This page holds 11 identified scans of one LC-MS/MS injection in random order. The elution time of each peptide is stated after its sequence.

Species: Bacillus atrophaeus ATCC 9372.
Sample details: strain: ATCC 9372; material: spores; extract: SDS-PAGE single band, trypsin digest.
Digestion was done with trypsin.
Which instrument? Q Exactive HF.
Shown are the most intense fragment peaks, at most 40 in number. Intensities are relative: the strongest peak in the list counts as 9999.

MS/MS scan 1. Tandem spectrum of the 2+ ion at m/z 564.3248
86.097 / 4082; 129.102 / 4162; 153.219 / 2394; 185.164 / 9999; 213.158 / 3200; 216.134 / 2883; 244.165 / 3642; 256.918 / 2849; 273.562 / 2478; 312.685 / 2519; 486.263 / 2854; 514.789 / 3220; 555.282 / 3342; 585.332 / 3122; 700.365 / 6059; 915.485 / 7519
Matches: {"VISKDVGANPK": "99%"}
Assignments:
86.097 / 4082 "L/I immonium"; 129.102 / 4162 "y1-H2O"; 153.219 / 2394 "?"; 185.164 / 9999 "a2"; 213.158 / 3200 "b2"; 216.134 / 2883 "internal SK"; 244.165 / 3642 "y2"; 256.918 / 2849 "?"; 273.562 / 2478 "?"; 312.685 / 2519 "b6-H2O^2+"; 486.263 / 2854 "y5"; 514.789 / 3220 "y10^2+"; 555.282 / 3342 "?"; 585.332 / 3122 "y6"; 700.365 / 6059 "y7"; 915.485 / 7519 "y9"
RT (min): 18.5

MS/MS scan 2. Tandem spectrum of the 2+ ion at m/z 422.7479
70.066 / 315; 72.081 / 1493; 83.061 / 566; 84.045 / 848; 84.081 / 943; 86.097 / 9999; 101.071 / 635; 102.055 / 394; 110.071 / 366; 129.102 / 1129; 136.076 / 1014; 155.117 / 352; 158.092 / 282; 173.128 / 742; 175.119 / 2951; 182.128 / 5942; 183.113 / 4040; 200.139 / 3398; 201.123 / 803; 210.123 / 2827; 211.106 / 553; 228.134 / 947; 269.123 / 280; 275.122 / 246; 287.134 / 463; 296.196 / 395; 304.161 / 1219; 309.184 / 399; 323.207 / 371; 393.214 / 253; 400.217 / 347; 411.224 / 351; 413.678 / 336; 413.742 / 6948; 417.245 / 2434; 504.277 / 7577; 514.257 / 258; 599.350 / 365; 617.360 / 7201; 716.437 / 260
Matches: {"QVLSLER": "99%"}
Assignments:
70.066 / 315 "?"; 72.081 / 1493 "V immonium"; 83.061 / 566 "?"; 84.045 / 848 "E-H2O immonium"; 84.081 / 943 "?"; 86.097 / 9999 "L/I immonium"; 101.071 / 635 "a1"; 102.055 / 394 "E immonium"; 110.071 / 366 "?"; 129.102 / 1129 "?"; 136.076 / 1014 "?"; 155.117 / 352 "?"; 158.092 / 282 "y1-NH3"; 173.128 / 742 "internal LS-CO"; 175.119 / 2951 "y1"; 182.128 / 5942 "?"; 183.113 / 4040 "internal LS-H2O"; 200.139 / 3398 "a2"; 201.123 / 803 "internal LS"; 210.123 / 2827 "b2-H2O"; 211.106 / 553 "b2-NH3"; 228.134 / 947 "b2"; 269.123 / 280 "?"; 275.122 / 246 "?"; 287.134 / 463 "y2-NH3"; 296.196 / 395 "?"; 304.161 / 1219 "y2"; 309.184 / 399 "y5^2+"; 323.207 / 371 "b3-H2O"; 393.214 / 253 "?"; 400.217 / 347 "y3-NH3"; 411.224 / 351 "b4-NH3"; 413.678 / 336 "?"; 413.742 / 6948 "precursor-H2O^2+"; 417.245 / 2434 "y3"; 504.277 / 7577 "y4"; 514.257 / 258 "?"; 599.350 / 365 "y5-H2O"; 617.360 / 7201 "y5"; 716.437 / 260 "?"
RT (min): 51.1

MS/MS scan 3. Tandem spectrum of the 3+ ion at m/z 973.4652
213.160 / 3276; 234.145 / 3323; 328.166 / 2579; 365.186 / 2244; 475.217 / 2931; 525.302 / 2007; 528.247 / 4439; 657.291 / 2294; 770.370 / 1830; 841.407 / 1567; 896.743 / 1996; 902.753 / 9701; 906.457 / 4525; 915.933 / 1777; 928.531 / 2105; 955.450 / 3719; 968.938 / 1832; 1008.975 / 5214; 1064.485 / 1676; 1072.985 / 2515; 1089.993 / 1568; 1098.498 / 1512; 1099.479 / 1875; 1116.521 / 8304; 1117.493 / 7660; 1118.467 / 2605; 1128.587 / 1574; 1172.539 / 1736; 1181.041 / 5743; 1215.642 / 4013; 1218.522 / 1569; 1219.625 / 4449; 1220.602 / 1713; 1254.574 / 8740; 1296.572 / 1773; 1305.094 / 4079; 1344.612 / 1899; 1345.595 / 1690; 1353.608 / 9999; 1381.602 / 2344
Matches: {"VLPTFESQGESDREQFINALEYMSK": "99%"}
Assignments:
213.160 / 3276 "b2"; 234.145 / 3323 "y2"; 328.166 / 2579 "?"; 365.186 / 2244 "y3"; 475.217 / 2931 "internal PTFE"; 525.302 / 2007 "?"; 528.247 / 4439 "y4"; 657.291 / 2294 "y5"; 770.370 / 1830 "y6"; 841.407 / 1567 "y7"; 896.743 / 1996 "?"; 902.753 / 9701 "y23^3+"; 906.457 / 4525 "?"; 915.933 / 1777 "y15^2+"; 928.531 / 2105 "?"; 955.450 / 3719 "y8"; 968.938 / 1832 "?"; 1008.975 / 5214 "y17^2+"; 1064.485 / 1676 "y18-NH3^2+"; 1072.985 / 2515 "y18^2+"; 1089.993 / 1568 "?"; 1098.498 / 1512 "?"; 1099.479 / 1875 "?"; 1116.521 / 8304 "y19^2+"; 1117.493 / 7660 "?"; 1118.467 / 2605 "?"; 1128.587 / 1574 "?"; 1172.539 / 1736 "y20-NH3^2+"; 1181.041 / 5743 "y20^2+"; 1215.642 / 4013 "?"; 1218.522 / 1569 "?"; 1219.625 / 4449 "?"; 1220.602 / 1713 "?"; 1254.574 / 8740 "y21^2+"; 1296.572 / 1773 "y22-NH3^2+"; 1305.094 / 4079 "y22^2+"; 1344.612 / 1899 "y23-H2O^2+"; 1345.595 / 1690 "?"; 1353.608 / 9999 "y23^2+"; 1381.602 / 2344 "?"
RT (min): 112.6

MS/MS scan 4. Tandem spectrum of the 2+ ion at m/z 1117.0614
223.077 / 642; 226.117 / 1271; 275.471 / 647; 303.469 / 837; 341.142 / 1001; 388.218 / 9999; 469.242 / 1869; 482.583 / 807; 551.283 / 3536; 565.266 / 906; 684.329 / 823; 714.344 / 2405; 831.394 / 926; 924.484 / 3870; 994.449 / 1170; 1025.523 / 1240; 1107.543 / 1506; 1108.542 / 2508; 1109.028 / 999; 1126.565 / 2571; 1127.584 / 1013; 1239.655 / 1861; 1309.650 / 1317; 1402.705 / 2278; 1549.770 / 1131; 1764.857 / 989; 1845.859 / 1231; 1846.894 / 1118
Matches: {"PQDKNTFYITTPIYYPSGK": "99%"}
Assignments:
223.077 / 642 "?"; 226.117 / 1271 "b2"; 275.471 / 647 "?"; 303.469 / 837 "?"; 341.142 / 1001 "b3"; 388.218 / 9999 "y4"; 469.242 / 1869 "b4"; 482.583 / 807 "?"; 551.283 / 3536 "y5"; 565.266 / 906 "b5-H2O"; 684.329 / 823 "b6"; 714.344 / 2405 "y6"; 831.394 / 926 "b7"; 924.484 / 3870 "y8"; 994.449 / 1170 "b8"; 1025.523 / 1240 "y9"; 1107.543 / 1506 "b9"; 1108.542 / 2508 "precursor-NH3^2+"; 1109.028 / 999 "?"; 1126.565 / 2571 "y10"; 1127.584 / 1013 "?"; 1239.655 / 1861 "y11"; 1309.650 / 1317 "b11"; 1402.705 / 2278 "y12"; 1549.770 / 1131 "y13"; 1764.857 / 989 "y15"; 1845.859 / 1231 "b15"; 1846.894 / 1118 "?"
RT (min): 92.4

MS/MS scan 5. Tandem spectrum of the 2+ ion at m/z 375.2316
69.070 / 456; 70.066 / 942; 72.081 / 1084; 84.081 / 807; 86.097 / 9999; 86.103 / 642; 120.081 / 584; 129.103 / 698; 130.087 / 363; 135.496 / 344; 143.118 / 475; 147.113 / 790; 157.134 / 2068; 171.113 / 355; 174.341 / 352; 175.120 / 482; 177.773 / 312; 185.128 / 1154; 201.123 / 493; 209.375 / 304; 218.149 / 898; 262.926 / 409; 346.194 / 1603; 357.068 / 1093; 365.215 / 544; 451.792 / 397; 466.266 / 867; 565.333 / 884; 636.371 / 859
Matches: {"IAVTFAK": "99%"}
Assignments:
69.070 / 456 "?"; 70.066 / 942 "?"; 72.081 / 1084 "V immonium"; 84.081 / 807 "K-NH3 immonium"; 86.097 / 9999 "L/I immonium"; 86.103 / 642 "?"; 120.081 / 584 "F immonium"; 129.103 / 698 "y1-H2O"; 130.087 / 363 "y1-NH3"; 135.496 / 344 "?"; 143.118 / 475 "internal AV-CO"; 147.113 / 790 "y1"; 157.134 / 2068 "a2"; 171.113 / 355 "internal AV"; 174.341 / 352 "?"; 175.120 / 482 "?"; 177.773 / 312 "?"; 185.128 / 1154 "b2"; 201.123 / 493 "y2-NH3"; 209.375 / 304 "?"; 218.149 / 898 "y2"; 262.926 / 409 "?"; 346.194 / 1603 "?"; 357.068 / 1093 "?"; 365.215 / 544 "y3"; 451.792 / 397 "?"; 466.266 / 867 "y4"; 565.333 / 884 "y5"; 636.371 / 859 "y6"
RT (min): 54.2

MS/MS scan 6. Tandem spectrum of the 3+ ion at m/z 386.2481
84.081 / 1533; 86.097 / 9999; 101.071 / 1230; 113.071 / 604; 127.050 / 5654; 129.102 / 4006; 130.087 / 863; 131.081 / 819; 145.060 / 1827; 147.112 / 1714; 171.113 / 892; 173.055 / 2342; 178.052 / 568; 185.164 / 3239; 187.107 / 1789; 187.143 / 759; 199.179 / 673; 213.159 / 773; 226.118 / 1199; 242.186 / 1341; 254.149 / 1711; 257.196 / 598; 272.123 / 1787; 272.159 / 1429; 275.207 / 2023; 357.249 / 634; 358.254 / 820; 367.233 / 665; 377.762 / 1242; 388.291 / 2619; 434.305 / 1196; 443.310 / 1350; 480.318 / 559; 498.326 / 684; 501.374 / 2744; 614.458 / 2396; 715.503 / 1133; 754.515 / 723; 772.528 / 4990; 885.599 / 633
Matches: {"GDVLGTLILKK": "99%"}
Assignments:
84.081 / 1533 "K-NH3 immonium"; 86.097 / 9999 "L/I immonium"; 101.071 / 1230 "?"; 113.071 / 604 "?"; 127.050 / 5654 "?"; 129.102 / 4006 "y1-H2O"; 130.087 / 863 "y1-NH3"; 131.081 / 819 "?"; 145.060 / 1827 "a2"; 147.112 / 1714 "y1"; 171.113 / 892 "internal LG"; 173.055 / 2342 "b2"; 178.052 / 568 "?"; 185.164 / 3239 "internal VL-CO"; 187.107 / 1789 "?"; 187.143 / 759 "?"; 199.179 / 673 "?"; 213.159 / 773 "internal VL"; 226.118 / 1199 "?"; 242.186 / 1341 "internal LK"; 254.149 / 1711 "internal LGT-H2O"; 257.196 / 598 "y2-H2O"; 272.123 / 1787 "b3"; 272.159 / 1429 "internal LGT"; 275.207 / 2023 "y2"; 357.249 / 634 "?"; 358.254 / 820 "y6^2+"; 367.233 / 665 "?"; 377.762 / 1242 "y7-H2O^2+"; 388.291 / 2619 "y3"; 434.305 / 1196 "y8-H2O^2+"; 443.310 / 1350 "y8^2+"; 480.318 / 559 "?"; 498.326 / 684 "?"; 501.374 / 2744 "y4"; 614.458 / 2396 "y5"; 715.503 / 1133 "y6"; 754.515 / 723 "y7-H2O"; 772.528 / 4990 "y7"; 885.599 / 633 "?"
RT (min): 81.2

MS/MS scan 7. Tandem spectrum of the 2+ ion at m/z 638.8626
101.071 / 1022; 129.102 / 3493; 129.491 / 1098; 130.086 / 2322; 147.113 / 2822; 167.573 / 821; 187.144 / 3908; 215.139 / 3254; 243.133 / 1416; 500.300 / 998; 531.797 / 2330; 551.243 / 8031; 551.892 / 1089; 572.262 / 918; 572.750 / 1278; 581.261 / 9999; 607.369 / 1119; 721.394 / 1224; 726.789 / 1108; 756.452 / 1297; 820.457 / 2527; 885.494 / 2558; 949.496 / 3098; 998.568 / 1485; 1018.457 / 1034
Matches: {"LTIEVM(+15.99)KEAVK": "99%"}
Assignments:
101.071 / 1022 "?"; 129.102 / 3493 "y1-H2O"; 129.491 / 1098 "?"; 130.086 / 2322 "y1-NH3"; 147.113 / 2822 "y1"; 167.573 / 821 "?"; 187.144 / 3908 "a2"; 215.139 / 3254 "b2"; 243.133 / 1416 "?"; 500.300 / 998 "?"; 531.797 / 2330 "y9^2+"; 551.243 / 8031 "?"; 551.892 / 1089 "?"; 572.262 / 918 "?"; 572.750 / 1278 "?"; 581.261 / 9999 "?"; 607.369 / 1119 "?"; 721.394 / 1224 "y6"; 726.789 / 1108 "?"; 756.452 / 1297 "?"; 820.457 / 2527 "y7"; 885.494 / 2558 "?"; 949.496 / 3098 "y8"; 998.568 / 1485 "?"; 1018.457 / 1034 "?"
RT (min): 47.8

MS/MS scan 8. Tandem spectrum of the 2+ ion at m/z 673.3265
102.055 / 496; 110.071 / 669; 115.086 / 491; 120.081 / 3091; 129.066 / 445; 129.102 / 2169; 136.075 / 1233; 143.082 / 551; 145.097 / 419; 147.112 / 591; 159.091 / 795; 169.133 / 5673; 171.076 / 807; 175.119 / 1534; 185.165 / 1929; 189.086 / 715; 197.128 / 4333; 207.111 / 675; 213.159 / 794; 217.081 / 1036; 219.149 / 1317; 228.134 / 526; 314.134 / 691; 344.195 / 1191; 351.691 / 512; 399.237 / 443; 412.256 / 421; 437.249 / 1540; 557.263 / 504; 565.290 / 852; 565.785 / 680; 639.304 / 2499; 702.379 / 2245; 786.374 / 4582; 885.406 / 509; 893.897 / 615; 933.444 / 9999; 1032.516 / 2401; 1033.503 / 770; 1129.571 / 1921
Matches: {"TDPVFFSDYVR": "99%"}
Assignments:
102.055 / 496 "?"; 110.071 / 669 "?"; 115.086 / 491 "?"; 120.081 / 3091 "F immonium"; 129.066 / 445 "?"; 129.102 / 2169 "?"; 136.075 / 1233 "Y immonium"; 143.082 / 551 "?"; 145.097 / 419 "?"; 147.112 / 591 "?"; 159.091 / 795 "?"; 169.133 / 5673 "internal PV-CO"; 171.076 / 807 "?"; 175.119 / 1534 "y1"; 185.165 / 1929 "?"; 189.086 / 715 "a2"; 197.128 / 4333 "internal PV"; 207.111 / 675 "?"; 213.159 / 794 "?"; 217.081 / 1036 "b2"; 219.149 / 1317 "?"; 228.134 / 526 "?"; 314.134 / 691 "b3"; 344.195 / 1191 "internal PVF"; 351.691 / 512 "?"; 399.237 / 443 "?"; 412.256 / 421 "?"; 437.249 / 1540 "y3"; 557.263 / 504 "?"; 565.290 / 852 "y9^2+"; 565.785 / 680 "?"; 639.304 / 2499 "y5"; 702.379 / 2245 "?"; 786.374 / 4582 "y6"; 885.406 / 509 "?"; 893.897 / 615 "?"; 933.444 / 9999 "y7"; 1032.516 / 2401 "y8"; 1033.503 / 770 "?"; 1129.571 / 1921 "y9"
RT (min): 103.2

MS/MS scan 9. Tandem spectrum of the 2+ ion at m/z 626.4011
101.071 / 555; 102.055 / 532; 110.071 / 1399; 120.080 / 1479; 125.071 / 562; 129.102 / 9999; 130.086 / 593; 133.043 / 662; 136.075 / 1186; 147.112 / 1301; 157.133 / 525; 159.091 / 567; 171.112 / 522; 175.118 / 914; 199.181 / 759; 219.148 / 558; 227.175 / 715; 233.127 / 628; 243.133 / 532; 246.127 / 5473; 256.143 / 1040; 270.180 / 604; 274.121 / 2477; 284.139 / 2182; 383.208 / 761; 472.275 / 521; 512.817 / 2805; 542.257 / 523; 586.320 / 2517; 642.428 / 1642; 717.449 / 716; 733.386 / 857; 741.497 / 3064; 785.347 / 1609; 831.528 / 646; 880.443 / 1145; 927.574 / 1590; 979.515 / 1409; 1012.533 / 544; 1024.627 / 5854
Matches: {"VKPWVIQLLR": "99%"}
Assignments:
101.071 / 555 "Q immonium"; 102.055 / 532 "?"; 110.071 / 1399 "?"; 120.080 / 1479 "?"; 125.071 / 562 "?"; 129.102 / 9999 "?"; 130.086 / 593 "?"; 133.043 / 662 "?"; 136.075 / 1186 "?"; 147.112 / 1301 "?"; 157.133 / 525 "?"; 159.091 / 567 "W immonium"; 171.112 / 522 "?"; 175.118 / 914 "y1"; 199.181 / 759 "?"; 219.148 / 558 "?"; 227.175 / 715 "?"; 233.127 / 628 "?"; 243.133 / 532 "?"; 246.127 / 5473 "?"; 256.143 / 1040 "?"; 270.180 / 604 "?"; 274.121 / 2477 "?"; 284.139 / 2182 "?"; 383.208 / 761 "internal PWV"; 472.275 / 521 "?"; 512.817 / 2805 "y8^2+"; 542.257 / 523 "?"; 586.320 / 2517 "?"; 642.428 / 1642 "y5"; 717.449 / 716 "?"; 733.386 / 857 "?"; 741.497 / 3064 "y6"; 785.347 / 1609 "?"; 831.528 / 646 "?"; 880.443 / 1145 "?"; 927.574 / 1590 "y7"; 979.515 / 1409 "?"; 1012.533 / 544 "?"; 1024.627 / 5854 "y8"
RT (min): 98.3

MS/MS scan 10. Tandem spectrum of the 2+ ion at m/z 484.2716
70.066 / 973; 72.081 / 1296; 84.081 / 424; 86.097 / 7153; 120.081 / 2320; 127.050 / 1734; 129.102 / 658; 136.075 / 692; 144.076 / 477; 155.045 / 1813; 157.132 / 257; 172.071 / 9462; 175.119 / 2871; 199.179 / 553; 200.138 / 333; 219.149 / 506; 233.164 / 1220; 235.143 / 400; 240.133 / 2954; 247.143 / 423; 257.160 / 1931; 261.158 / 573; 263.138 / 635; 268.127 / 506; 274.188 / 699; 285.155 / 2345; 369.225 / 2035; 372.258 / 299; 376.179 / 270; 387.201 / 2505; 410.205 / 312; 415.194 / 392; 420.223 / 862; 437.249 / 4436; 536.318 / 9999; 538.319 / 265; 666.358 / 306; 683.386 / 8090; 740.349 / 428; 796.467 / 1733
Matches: {"GNLFVYVR": "99%"}
Assignments:
70.066 / 973 "?"; 72.081 / 1296 "V immonium"; 84.081 / 424 "?"; 86.097 / 7153 "L/I immonium"; 120.081 / 2320 "F immonium"; 127.050 / 1734 "?"; 129.102 / 658 "?"; 136.075 / 692 "Y immonium"; 144.076 / 477 "a2"; 155.045 / 1813 "b2-NH3"; 157.132 / 257 "?"; 172.071 / 9462 "b2"; 175.119 / 2871 "y1"; 199.179 / 553 "?"; 200.138 / 333 "?"; 219.149 / 506 "internal FV-CO"; 233.164 / 1220 "internal LF-CO"; 235.143 / 400 "internal VY-CO"; 240.133 / 2954 "?"; 247.143 / 423 "internal FV"; 257.160 / 1931 "a3"; 261.158 / 573 "internal LF"; 263.138 / 635 "internal VY"; 268.127 / 506 "b3-NH3"; 274.188 / 699 "y2"; 285.155 / 2345 "b3"; 369.225 / 2035 "?"; 372.258 / 299 "?"; 376.179 / 270 "?"; 387.201 / 2505 "?"; 410.205 / 312 "internal FVY"; 415.194 / 392 "b4-NH3"; 420.223 / 862 "y3-NH3"; 437.249 / 4436 "y3"; 536.318 / 9999 "y4"; 538.319 / 265 "?"; 666.358 / 306 "y5-NH3"; 683.386 / 8090 "y5"; 740.349 / 428 "?"; 796.467 / 1733 "y6"
RT (min): 83.1

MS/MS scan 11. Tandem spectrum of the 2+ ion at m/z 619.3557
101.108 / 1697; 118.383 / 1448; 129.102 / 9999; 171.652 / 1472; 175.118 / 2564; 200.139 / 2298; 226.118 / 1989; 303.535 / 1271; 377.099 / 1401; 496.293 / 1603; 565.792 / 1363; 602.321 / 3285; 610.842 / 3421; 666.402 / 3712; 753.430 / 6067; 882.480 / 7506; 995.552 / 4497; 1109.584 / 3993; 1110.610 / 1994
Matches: {"KNIESGIAHIR": "99%"}
Assignments:
101.108 / 1697 "a1"; 118.383 / 1448 "?"; 129.102 / 9999 "?"; 171.652 / 1472 "?"; 175.118 / 2564 "y1"; 200.139 / 2298 "?"; 226.118 / 1989 "b2-NH3"; 303.535 / 1271 "?"; 377.099 / 1401 "?"; 496.293 / 1603 "y4"; 565.792 / 1363 "?"; 602.321 / 3285 "?"; 610.842 / 3421 "precursor-NH3^2+"; 666.402 / 3712 "y6"; 753.430 / 6067 "y7"; 882.480 / 7506 "y8"; 995.552 / 4497 "y9"; 1109.584 / 3993 "y10"; 1110.610 / 1994 "?"
RT (min): 30.7